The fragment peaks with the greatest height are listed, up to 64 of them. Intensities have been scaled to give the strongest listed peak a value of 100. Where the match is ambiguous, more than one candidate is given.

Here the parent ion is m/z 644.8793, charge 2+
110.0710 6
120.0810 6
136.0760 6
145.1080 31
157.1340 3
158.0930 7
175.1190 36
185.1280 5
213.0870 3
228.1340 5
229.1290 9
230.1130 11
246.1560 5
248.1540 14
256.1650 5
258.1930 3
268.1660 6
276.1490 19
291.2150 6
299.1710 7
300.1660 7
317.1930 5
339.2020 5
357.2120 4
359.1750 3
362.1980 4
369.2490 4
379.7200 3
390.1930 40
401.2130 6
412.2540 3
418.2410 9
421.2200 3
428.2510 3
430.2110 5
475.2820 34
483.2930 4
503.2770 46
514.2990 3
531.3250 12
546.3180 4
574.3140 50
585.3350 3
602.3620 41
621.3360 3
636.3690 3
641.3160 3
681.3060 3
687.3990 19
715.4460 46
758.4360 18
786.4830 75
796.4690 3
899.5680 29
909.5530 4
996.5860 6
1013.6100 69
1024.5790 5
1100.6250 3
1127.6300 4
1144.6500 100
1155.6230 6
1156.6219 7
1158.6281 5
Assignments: cleaved tag at 145.11, internal LA-CO at 157.13, y1-NH3 at 158.09, y1 at 175.12, internal LA at 185.13, internal NL at 228.13, y2-NH3 at 229.13, y2 at 246.16, a1 at 248.15, internal AIA at 256.17, b1 at 276.15, internal NLA at 299.17, y3-NH3 at 300.17, y3 at 317.19, internal ALTA at 357.21, a2 at 362.20, internal LAIA at 369.25, b2 at 390.19, y4-NH3 at 401.21, internal NLAI at 412.25, y4 at 418.24, a3 at 475.28, b3 at 503.28, y5-NH3 at 514.30, y5 at 531.33, a4 at 546.32, b4 at 574.31, y6-NH3 at 585.34, y6 at 602.36, prec-NH3++ at 636.37, b5 at 687.40, y7 at 715.45, b6 at 758.44, y8 at 786.48, y9 at 899.57, y10-NH3 at 996.59, y10 at 1013.61
Putative IDs:
1. (+144.10)-MNLAIALTAAR, probability 0.99
Molecular formula: C53[13C]3H101N16[15N]O15S
Calculated monoisotopic mass: 1287.7455 Da
Precursor mass error: -1.1 ppm
Share of listed intensity explained: 76%
Cleavages seen: 10 of 10
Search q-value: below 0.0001
Protein: Glycerol-3-phosphate dehydrogenase, mitochondrial (Gpd2, Q64521)
Neutral mass: 1287.744 Da
Residues whose order the peaks leave open: none

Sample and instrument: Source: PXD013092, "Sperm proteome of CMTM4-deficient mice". The sample was taken from Mus musculus. Recorded for this sample: material: sperm; itraq mix: Cmtm4 knockout and wild type. Protein digestion was performed with trypsin. The mass spectrometer was Q Exactive.